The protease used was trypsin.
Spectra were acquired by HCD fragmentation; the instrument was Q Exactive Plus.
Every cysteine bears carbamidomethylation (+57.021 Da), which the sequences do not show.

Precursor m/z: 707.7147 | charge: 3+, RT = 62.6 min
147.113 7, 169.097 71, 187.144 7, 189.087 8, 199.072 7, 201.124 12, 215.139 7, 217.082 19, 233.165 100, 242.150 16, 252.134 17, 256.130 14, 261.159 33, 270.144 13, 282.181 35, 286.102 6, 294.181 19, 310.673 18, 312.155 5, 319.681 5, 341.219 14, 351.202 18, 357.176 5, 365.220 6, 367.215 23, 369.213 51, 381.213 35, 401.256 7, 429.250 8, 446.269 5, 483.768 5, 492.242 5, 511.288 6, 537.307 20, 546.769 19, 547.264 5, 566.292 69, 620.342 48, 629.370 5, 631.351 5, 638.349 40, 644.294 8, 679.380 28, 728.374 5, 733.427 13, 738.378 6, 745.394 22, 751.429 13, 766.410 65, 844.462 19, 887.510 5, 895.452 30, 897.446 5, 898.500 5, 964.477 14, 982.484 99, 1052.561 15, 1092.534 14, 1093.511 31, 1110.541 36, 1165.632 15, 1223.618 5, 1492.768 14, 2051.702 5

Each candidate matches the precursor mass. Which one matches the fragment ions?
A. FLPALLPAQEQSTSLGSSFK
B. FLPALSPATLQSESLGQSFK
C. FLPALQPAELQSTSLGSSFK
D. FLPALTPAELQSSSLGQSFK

B
The b and y ions that match come to 7 for A, 15 for B, 7 for C and 8 for D.

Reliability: confident
Fragment assignments: 147.113 (y1) | 169.097 (internal PA) | 187.144 (internal TL-CO) | 189.087 (internal SE-CO) | 199.072 (internal SE-H2O) | 201.124 (internal LS) | 215.139 (internal TL) | 217.082 (internal SE) | 233.165 (a2) | 242.150 (internal LQ) | 252.134 (internal PAT-H2O) | 256.130 (internal SPA) | 261.159 (b2) | 270.144 (internal PAT) | 282.181 (internal LPA) | 294.181 (y2) | 357.176 (internal SPAT) | 369.213 (internal PALS) | 381.213 (y3) | 401.256 (a4) | 429.250 (b4) | 492.242 (y4-NH3) | 511.288 (internal PATLQ) | 537.307 (internal PALSPA) | 546.769 (y10-H2O++) | 547.264 (y10-NH3++) | 566.292 (y5) | 629.370 (b6) | 679.380 (y6) | 738.378 (y14-NH3++) | 766.410 (y7) | 895.452 (y8) | 898.500 (b9) | 964.477 (y9-H2O) | 982.484 (y9) | 1092.534 (y10-H2O) | 1093.511 (y10-NH3) | 1110.541 (y10) | 1223.618 (y11) | 1492.768 (y14)
Apparently also in the isolation window: KVEAELGPIDILVNNAGITR/3 at m/z 708.07, with 446.269 (y4) | 631.351 (y6) | 745.394 (y7) | 844.462 (y8) | 1052.561 (b10)